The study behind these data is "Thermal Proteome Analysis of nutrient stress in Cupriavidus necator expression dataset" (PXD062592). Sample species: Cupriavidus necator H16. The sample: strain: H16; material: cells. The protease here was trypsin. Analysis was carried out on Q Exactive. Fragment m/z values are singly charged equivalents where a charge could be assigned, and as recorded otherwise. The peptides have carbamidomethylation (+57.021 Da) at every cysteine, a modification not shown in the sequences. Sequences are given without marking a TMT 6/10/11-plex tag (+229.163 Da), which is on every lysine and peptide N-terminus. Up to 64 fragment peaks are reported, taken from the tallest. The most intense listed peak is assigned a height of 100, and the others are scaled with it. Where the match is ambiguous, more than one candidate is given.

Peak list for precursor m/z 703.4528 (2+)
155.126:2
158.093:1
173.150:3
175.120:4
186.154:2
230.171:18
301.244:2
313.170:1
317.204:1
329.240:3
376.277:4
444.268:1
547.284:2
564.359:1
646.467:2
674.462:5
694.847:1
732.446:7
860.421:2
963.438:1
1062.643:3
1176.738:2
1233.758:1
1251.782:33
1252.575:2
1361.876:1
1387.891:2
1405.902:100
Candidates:
1) SKPATSK | good
Mods: only the fixed ones; Monoisotopic mass: 1404.8909 Da; Matched intensity: 66%; Species: Cupriavidus necator; Neutral mass: 1404.891 Da
Fragment ions:
376.28	y1
564.36	y3
732.45	y5
317.20	b1
674.46	b2
646.47	a2
1405.90	p
230.17	cleaved tag